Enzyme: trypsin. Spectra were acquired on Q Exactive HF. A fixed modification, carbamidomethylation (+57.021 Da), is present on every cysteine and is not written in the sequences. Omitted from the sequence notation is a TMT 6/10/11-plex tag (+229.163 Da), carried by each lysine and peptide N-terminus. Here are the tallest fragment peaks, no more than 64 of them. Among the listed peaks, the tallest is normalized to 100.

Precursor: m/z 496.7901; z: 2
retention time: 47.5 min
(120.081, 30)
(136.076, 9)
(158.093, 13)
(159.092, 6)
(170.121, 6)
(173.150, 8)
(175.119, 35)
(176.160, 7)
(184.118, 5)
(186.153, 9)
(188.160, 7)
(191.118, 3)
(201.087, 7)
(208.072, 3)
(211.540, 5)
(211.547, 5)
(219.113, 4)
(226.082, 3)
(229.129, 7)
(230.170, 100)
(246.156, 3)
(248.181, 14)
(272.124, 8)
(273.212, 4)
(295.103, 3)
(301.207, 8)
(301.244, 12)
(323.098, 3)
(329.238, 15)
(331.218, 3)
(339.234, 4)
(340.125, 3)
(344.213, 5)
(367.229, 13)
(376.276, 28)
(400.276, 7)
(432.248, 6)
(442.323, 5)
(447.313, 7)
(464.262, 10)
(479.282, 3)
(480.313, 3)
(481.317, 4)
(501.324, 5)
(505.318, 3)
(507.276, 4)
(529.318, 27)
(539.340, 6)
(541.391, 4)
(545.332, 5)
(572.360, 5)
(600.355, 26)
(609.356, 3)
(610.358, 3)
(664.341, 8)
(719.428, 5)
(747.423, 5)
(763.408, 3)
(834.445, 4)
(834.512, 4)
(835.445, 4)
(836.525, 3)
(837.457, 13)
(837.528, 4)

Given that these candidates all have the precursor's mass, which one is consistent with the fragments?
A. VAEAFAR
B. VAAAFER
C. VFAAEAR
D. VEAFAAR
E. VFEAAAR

Answer: A

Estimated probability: 0.99
Marked peaks:
120.081 → imm. F
158.093 → y(1)-NH3
175.119 → y(1)
229.129 → y(2)-NH3
230.170 → tag ion
246.156 → y(2)
272.124 → int AEA
301.244 → a(1)
329.238 → b(1)
400.276 → b(2)
464.262 → y(4)
501.324 → a(3)
529.318 → b(3)
572.360 → a(4)
600.355 → b(4)
664.341 → y(6)
719.428 → a(5)
747.423 → b(5)